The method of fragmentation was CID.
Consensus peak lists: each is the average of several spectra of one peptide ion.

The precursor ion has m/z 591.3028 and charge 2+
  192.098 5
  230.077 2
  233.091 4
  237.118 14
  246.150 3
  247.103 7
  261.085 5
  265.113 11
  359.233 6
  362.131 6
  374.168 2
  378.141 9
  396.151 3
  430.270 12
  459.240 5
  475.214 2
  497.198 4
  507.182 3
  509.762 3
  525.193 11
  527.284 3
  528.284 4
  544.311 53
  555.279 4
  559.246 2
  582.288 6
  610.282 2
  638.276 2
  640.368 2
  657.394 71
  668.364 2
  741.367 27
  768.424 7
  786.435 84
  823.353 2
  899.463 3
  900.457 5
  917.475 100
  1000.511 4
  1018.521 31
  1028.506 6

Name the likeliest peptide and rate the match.
- YTMEINALAR, 99%

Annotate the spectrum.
{"233.09": "int(TM)", "237.12": "a2", "246.15": "y2", "247.10": "b2-H2O", "261.09": "int(ME)", "265.11": "b2", "359.23": "y3", "362.13": "int(TME)", "374.17": "int(MEI)", "378.14": "b3-H2O", "396.15": "b3", "430.27": "y4", "459.24": "y8++", "475.21": "int(TMEI)", "497.20": "a4", "507.18": "b4-H2O", "509.76": "y9++", "525.19": "b4", "527.28": "y5-NH3", "544.31": "y5", "582.29": "p-H2O++", "610.28": "a5", "638.28": "b5", "640.37": "y6-NH3", "657.39": "y6", "768.42": "y7-H2O", "786.44": "y7", "823.35": "b7", "899.46": "y8-H2O", "900.46": "y8-NH3", "917.48": "y8", "1000.51": "y9-H2O", "1018.52": "y9"}

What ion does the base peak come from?
For m/z 917.475, the assignment is y8: the last 8 residues (MEINALAR), charge 1+.

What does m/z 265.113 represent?
What appears at m/z 265.113 is b2, namely the first 2 residues (YT), charge 1+.